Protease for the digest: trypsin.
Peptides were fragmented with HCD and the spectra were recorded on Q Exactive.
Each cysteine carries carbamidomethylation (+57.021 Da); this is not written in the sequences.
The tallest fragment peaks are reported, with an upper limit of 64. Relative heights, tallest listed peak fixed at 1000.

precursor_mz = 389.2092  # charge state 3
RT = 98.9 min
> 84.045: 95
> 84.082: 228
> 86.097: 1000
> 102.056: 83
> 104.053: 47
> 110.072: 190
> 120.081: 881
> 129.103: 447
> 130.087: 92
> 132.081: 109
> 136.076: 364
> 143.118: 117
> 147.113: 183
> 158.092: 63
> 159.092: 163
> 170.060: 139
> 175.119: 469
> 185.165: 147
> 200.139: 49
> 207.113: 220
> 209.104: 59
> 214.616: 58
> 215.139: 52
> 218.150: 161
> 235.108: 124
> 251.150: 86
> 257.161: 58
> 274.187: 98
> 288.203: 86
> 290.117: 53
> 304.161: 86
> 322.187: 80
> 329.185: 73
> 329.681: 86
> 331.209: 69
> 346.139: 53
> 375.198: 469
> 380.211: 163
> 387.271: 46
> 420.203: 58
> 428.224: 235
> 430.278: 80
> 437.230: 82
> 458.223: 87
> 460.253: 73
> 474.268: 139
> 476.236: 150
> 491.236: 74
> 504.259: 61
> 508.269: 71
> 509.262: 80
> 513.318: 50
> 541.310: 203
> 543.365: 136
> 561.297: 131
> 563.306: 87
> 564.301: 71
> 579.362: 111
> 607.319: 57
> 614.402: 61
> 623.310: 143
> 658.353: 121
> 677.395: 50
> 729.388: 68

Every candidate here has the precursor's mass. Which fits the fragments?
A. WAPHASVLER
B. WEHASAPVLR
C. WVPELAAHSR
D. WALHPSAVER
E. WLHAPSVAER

Answer: E

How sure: 0.99
Fragment ions:
86.097	imm(L/I)
375.198	y3
175.119	y1
110.072	imm(H)
159.092	imm(W)
474.268	y4
561.297	y5
658.353	y6
84.045	imm(E-H2O)
304.161	y2
329.681	y6++
102.056	imm(E)
437.230	b3
322.187	internal-LHA
508.269	b4
729.388	y7
158.092	y1-NH3